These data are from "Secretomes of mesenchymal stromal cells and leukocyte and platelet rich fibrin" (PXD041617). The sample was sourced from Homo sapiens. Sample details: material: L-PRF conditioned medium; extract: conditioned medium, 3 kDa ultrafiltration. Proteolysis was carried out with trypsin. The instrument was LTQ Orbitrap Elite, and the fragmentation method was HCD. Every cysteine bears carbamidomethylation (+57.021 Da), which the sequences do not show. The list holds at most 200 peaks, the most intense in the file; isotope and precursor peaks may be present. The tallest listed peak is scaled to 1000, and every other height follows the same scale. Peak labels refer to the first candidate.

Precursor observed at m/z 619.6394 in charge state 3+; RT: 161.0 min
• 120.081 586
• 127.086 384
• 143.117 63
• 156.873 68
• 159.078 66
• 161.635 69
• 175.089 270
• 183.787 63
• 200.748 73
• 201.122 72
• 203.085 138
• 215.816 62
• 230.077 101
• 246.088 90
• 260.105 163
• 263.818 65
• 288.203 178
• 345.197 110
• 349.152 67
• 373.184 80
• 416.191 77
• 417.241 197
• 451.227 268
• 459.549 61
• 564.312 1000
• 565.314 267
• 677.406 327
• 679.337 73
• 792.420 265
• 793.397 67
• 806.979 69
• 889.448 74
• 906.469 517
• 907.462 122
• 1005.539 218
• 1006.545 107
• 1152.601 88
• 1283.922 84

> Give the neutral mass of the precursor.
It is 1855.896 Da, since (m/z − 1.00728) × 3 gives that value.

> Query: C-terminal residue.
L/I, leucine or isoleucine.

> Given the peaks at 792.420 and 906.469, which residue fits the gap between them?
The spacing comes out at 114.049. That corresponds to asparagine (N), residue mass 114.043.

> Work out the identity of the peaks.
564.312 -> y4 | 120.081 -> immonium F | 906.469 -> y7 | 677.406 -> y5 | 175.089 -> a2 | 565.314 -> y4 isotope | 792.420 -> y6 | 1005.539 -> y8 | 417.241 -> y3 | 288.203 -> y2 | 260.105 -> b3 | 203.085 -> b2 | 345.197 -> a4 | 1006.545 -> y8 isotope | 230.077 -> int. ND | 246.088 -> int. MN | 1152.601 -> y9 | 373.184 -> b4 | 889.448 -> y7-NH3 | 349.152 -> int. NSF

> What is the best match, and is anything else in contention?
AMGIMNSFVNDIFERI
Reliability: 99%

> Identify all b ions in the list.
b2, b3 and b4.

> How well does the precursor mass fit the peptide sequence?
The m/z calculates to 619.6393, so the error is +0.2 ppm.